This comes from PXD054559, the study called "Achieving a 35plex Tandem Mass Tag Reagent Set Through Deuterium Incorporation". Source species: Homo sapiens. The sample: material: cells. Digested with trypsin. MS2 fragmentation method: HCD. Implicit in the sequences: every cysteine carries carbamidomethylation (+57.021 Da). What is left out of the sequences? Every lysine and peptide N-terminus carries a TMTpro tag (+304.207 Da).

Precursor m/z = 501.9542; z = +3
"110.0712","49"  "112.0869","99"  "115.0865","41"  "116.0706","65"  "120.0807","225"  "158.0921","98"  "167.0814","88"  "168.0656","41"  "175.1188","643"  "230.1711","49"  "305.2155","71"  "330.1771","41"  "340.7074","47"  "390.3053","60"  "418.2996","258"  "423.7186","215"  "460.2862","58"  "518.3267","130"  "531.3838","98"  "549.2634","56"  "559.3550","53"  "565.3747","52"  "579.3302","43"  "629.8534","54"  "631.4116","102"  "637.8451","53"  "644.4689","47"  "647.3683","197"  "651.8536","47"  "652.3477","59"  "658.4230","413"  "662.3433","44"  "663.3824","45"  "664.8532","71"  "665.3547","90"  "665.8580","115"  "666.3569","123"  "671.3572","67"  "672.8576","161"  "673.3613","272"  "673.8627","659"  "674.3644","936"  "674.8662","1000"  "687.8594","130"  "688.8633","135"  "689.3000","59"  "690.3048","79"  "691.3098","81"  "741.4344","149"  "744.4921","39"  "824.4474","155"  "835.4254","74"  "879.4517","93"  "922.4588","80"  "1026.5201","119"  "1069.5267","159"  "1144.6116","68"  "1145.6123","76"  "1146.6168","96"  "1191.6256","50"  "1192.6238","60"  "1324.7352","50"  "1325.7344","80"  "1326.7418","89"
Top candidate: LFSGDVVLTAR with a sodium ion in place of a proton (+21.982 Da) (unlocalised), probability 0.90
Species: Homo sapiens
Explained peaks: 175.1188: y1, 460.2862: y4, 559.3550: y5, 658.4230: y6, 418.2996: b1, 158.0921: y1-NH3, 330.1771: y3-NH3, 835.4254: y8-NH3, 922.4588: y9-NH3, 1069.5267: y10-NH3, 390.3053: a1, 112.0869: immonium R-NH3, 120.0807: immonium F, 305.2155: intact tag